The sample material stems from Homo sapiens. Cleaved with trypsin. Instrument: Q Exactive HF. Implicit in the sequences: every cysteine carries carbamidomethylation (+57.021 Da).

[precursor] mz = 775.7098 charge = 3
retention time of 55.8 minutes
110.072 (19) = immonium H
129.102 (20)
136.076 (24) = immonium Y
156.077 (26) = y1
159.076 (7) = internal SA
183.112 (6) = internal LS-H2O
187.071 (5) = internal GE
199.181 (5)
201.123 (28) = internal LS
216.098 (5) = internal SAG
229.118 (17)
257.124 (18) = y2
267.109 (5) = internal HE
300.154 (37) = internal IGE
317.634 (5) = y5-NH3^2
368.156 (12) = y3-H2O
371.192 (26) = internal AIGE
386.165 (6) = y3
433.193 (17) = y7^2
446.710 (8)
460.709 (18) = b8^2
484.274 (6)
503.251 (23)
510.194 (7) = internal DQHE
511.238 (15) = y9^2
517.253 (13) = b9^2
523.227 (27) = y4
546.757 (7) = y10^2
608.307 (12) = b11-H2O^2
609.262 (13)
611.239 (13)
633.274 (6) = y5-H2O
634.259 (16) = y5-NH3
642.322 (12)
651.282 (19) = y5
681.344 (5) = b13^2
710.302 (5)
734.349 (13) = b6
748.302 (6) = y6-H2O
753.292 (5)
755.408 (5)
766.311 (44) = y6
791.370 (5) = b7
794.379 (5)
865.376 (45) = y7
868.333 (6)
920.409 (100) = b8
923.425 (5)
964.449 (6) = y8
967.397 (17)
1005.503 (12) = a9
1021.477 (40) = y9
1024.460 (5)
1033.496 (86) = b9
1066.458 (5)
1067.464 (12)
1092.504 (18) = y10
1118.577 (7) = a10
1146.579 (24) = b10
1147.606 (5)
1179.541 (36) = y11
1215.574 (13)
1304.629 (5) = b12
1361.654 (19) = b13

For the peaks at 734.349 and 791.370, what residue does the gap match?
Difference 57.021, in line with glycine (G) (residue mass 57.021).

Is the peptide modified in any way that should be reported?
No.

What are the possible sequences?
YDDRAIGELLSAGVVDQHETH
ID confidence: 0.99

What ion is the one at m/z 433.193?
mz=433.193; ion=y7^2; description=the last 7 residues (VDQHETH), charge 2+